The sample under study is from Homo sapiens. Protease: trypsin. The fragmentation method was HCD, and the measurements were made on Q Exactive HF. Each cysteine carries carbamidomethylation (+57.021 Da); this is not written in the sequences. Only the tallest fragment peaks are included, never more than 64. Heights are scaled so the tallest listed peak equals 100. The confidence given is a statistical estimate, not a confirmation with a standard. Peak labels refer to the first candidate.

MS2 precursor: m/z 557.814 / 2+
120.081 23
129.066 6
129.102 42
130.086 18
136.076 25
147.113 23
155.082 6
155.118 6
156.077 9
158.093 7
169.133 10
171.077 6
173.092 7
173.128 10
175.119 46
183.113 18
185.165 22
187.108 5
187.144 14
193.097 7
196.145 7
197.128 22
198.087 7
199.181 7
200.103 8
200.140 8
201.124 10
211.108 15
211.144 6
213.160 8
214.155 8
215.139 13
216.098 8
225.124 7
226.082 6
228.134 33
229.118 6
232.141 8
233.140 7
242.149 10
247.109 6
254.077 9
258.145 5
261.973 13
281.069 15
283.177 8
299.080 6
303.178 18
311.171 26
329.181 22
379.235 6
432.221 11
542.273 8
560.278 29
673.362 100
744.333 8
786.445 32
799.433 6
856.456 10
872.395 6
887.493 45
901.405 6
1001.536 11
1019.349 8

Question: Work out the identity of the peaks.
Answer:
- 158.093: y1-NH3+
- 175.119: y1+
- 187.144: internal-TI-CO
- 197.128: internal-TI-H2O
- 198.087: internal-NT-H2O
- 200.140: a2+
- 211.108: b2-NH3+
- 214.155: internal-LQ-CO
- 215.139: internal-TI
- 216.098: internal-NT
- 228.134: b2+
- 242.149: internal-LQ
- 303.178: y2+
- 311.171: b3-H2O+
- 329.181: b3+
- 432.221: y3+
- 542.273: y4-H2O+
- 560.278: y4+
- 673.362: y5+
- 786.445: y6+
- 887.493: y7+
- 1001.536: y8+

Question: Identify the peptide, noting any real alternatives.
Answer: LNTILQEQR
Certainty: 0.99

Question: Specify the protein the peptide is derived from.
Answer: E3 ubiquitin-protein ligase TRIM13 (TRIM13, O60858), residues 222 to 230.

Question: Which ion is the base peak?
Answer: The peak at m/z 673.362 comes from y5+, that is, the last 5 residues (LQEQR), charge 1+.

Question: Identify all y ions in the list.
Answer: y1, y2, y3, y4, y5, y6, y7 and y8.